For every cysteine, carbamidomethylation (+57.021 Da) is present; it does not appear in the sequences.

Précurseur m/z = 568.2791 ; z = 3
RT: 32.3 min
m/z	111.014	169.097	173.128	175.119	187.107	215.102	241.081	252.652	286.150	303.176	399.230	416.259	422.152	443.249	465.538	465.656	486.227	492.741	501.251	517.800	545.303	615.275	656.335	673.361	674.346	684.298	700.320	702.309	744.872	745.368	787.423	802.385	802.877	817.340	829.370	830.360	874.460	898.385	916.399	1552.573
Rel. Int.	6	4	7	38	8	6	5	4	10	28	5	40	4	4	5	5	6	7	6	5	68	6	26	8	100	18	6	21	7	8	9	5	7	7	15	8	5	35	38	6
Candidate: VDAREEESIQ(deam)EIQR
Certainty: high, 99%
Alternatives: nothing close
PTMs: deamidation on Q10 | Molecular formula: C69H115N21O29 | Theoretical neutral mass: 1701.8170 Da | Protein match: Zinc finger protein DPF3 (DPF3, Q92784) | Protein positions: 131-144 | Observed mass: 1701.815 Da | Stretches of unproven order: A3-E5
Assigned peaks:
m/z 175.119: y1
m/z 187.107: a2
m/z 215.102: b2
m/z 286.150: b5++
m/z 303.176: y2
m/z 399.230: y3-NH3
m/z 416.259: y3
m/z 486.227: internal AREE
m/z 545.303: y4
m/z 656.335: y5-H2O
m/z 674.346: y5
m/z 700.320: b6
m/z 744.872: y12++
m/z 745.368: y12++ isotope
m/z 787.423: y6
m/z 802.385: y13++
m/z 829.370: b7
m/z 874.460: y7
m/z 898.385: b8-H2O
m/z 916.399: b8

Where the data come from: The analysed material came from Homo sapiens. Cleaved with trypsin. The technique used to fragment the peptides was HCD.